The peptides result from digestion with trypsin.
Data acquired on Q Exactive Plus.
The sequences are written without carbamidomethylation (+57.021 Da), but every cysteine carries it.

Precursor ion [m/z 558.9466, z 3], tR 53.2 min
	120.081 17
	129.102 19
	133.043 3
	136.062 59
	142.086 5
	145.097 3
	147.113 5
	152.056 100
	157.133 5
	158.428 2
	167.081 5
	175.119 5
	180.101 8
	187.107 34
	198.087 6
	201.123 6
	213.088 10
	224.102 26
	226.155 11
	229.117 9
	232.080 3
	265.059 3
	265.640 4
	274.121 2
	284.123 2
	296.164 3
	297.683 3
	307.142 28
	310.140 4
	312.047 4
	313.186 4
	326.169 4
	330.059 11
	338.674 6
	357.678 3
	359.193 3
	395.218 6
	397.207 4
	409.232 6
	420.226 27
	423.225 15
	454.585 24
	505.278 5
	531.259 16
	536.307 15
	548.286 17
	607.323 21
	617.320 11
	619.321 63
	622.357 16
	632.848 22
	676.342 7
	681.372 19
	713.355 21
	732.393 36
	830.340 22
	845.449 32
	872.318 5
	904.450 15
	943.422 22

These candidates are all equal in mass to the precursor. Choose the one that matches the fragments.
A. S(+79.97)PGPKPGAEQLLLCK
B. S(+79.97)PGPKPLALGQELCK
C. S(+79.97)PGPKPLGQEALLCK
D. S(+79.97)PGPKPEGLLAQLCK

Option D.

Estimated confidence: secure, 99%
Explained peaks: 147.113 (y1), 307.142 (y2), 420.226 (y3), 548.286 (y4), 619.321 (y5), 265.059 (b2), 274.121 (b5²⁺), 830.340 (b8), 943.422 (b9), 129.102 (y1-H2O), 531.259 (y4-NH3), 167.081 (b2-H3PO4), 224.102 (b3-H3PO4), 845.449 (b9-H3PO4), 423.225 (b9-H3PO4²⁺), 676.342 (b13-NH3²⁺), 284.123 (internal-PEG), 313.186 (internal-LAQ), 397.207 (internal-PEGL), 622.357 (internal-PKPEGL), 133.043 (imm C(cam))